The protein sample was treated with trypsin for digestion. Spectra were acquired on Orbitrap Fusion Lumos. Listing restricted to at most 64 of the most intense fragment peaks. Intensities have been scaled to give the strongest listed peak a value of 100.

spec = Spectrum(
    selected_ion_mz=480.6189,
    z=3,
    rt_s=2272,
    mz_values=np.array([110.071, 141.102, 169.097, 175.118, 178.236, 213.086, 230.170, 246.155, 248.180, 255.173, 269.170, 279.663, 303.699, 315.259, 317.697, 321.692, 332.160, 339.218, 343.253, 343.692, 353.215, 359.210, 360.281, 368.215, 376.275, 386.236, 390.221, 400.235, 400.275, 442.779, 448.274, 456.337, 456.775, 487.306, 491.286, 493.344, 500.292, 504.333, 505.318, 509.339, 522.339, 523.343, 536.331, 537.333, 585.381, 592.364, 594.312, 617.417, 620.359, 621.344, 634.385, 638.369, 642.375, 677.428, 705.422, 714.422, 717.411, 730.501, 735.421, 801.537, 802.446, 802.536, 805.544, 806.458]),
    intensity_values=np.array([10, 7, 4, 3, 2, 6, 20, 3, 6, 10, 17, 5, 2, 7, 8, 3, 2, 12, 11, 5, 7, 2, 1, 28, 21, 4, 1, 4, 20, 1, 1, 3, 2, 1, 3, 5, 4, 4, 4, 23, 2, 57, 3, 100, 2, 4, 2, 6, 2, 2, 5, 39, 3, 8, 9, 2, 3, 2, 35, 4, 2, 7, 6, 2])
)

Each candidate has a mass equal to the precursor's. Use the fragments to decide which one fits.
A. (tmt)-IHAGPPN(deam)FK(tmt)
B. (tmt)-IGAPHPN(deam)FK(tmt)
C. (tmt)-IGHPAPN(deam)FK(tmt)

(tmt)-IGHPAPN(deam)FK(tmt), option C. A count of matched b and y ions gives 8 for A, 9 for B and 14 for C.

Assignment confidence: very strong
Annotated peaks:
ion	m/z
y1	376.275
y2	523.343
y3	638.369
y4	735.421
y4(2+)	368.215
y5	806.458
b1	343.253
b2	400.275
b3	537.333
b3(2+)	269.170
b4	634.385
b4(2+)	317.697
b5	705.422
b5(2+)	353.215
y3-H2O	620.359
y3-NH3	621.344
y4-H2O	717.411
a1	315.259
a3	509.339
a5	677.428
PA-CO internal	141.102
PA internal	169.097
PN(deam) internal	213.086
immonium H	110.071
cleaved tag	230.170